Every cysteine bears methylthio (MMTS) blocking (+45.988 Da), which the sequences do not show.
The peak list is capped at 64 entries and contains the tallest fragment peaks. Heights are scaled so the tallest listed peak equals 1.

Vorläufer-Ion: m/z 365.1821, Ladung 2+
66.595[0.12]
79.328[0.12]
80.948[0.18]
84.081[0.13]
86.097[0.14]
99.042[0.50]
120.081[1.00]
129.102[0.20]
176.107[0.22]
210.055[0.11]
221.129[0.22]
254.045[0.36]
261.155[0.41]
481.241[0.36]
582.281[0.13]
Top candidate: FTGYGGK
ID confidence: 0.95
PTMs: none
Formula: C34H48N8O10
Theoretical neutral mass: 728.3493 Da
Error: +0.4 ppm
Bond coverage: 3 of 6
Observed mass: 728.350 Da
Order not shown by the fragments: G3-Y4, G5-K7
Peak annotations:
84.08,immonium K-NH3
120.08,immonium F
129.10,y1-H2O
221.13,a2
261.16,y3
481.24,y5
582.28,y6

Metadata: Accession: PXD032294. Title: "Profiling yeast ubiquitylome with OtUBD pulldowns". The sample is from Saccharomyces cerevisiae. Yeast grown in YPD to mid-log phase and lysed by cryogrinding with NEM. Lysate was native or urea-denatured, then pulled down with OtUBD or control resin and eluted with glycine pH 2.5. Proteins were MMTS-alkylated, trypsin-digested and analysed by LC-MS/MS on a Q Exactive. Recorded for this sample: material: whole cell lysate, affinity pulldown eluate; medium: YPD; time: mid-exponential phase. The proteins had been digested by trypsin. Instrument = Q Exactive.